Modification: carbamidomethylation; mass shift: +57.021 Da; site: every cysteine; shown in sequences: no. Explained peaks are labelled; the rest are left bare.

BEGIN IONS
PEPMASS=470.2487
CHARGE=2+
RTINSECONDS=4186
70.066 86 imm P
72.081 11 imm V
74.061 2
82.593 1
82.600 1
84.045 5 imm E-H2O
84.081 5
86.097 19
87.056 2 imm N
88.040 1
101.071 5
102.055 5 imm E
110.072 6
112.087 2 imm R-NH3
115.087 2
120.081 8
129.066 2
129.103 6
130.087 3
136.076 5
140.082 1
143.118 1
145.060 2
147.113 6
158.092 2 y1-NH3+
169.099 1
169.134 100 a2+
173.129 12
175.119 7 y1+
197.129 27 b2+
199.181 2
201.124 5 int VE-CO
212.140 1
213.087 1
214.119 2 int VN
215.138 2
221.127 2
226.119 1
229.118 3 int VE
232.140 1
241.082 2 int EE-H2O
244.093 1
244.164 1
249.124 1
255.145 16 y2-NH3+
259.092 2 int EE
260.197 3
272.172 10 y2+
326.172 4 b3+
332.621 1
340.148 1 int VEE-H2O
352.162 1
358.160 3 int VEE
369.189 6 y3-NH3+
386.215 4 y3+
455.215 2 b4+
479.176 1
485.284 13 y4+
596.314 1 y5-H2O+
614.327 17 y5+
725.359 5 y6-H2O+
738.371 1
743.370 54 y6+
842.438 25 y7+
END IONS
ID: PVEEVNPR (0.99)
PTMs: none; Precursor error: +0.7 ppm; Bond coverage: 7 of 7; Protein: Sodium/potassium-transporting ATPase subunit alpha (eat-6, Q27461); Order not fixed by the main ion series: none

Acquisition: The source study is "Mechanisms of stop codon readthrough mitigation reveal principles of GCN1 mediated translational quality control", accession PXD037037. Species listed for the study: Caenorhabditis elegans and Homo sapiens. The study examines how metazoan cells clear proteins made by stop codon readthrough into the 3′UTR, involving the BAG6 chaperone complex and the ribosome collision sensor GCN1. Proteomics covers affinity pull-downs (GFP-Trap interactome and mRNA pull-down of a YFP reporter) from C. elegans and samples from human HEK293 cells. Digestion enzyme: trypsin. Acquired on Q Exactive HF with HCD.